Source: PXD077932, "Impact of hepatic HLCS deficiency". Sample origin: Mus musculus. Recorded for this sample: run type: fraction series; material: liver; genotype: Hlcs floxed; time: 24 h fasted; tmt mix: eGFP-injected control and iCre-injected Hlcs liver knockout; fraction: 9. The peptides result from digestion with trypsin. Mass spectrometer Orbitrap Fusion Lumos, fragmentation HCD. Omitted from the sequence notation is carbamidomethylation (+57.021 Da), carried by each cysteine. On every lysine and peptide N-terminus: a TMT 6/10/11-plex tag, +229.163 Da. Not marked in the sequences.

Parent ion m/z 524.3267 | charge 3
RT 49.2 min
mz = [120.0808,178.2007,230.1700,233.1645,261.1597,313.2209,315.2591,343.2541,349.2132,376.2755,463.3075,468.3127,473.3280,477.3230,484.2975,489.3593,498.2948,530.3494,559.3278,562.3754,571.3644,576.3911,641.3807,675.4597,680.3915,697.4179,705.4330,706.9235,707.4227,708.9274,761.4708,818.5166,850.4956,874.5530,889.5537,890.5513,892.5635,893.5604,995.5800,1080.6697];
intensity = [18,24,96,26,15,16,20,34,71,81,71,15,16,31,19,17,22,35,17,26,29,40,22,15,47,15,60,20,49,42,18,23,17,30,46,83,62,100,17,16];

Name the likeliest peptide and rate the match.
VRPDLGQLSK
Confidence in the match: very strong, 99%

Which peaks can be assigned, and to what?
230.1700 -> cleaved tag | 376.2755 -> y1 | 349.2132 -> b4(2+) | 463.3075 -> y2 | 680.3915 -> b4-NH3 | 576.3911 -> y3 | 874.5530 -> y6 | 498.2948 -> b7(2+) | 761.4708 -> y5 | 995.5800 -> b7 | 850.4956 -> b6-NH3 | 697.4179 -> b4 | 468.3127 -> b2-NH3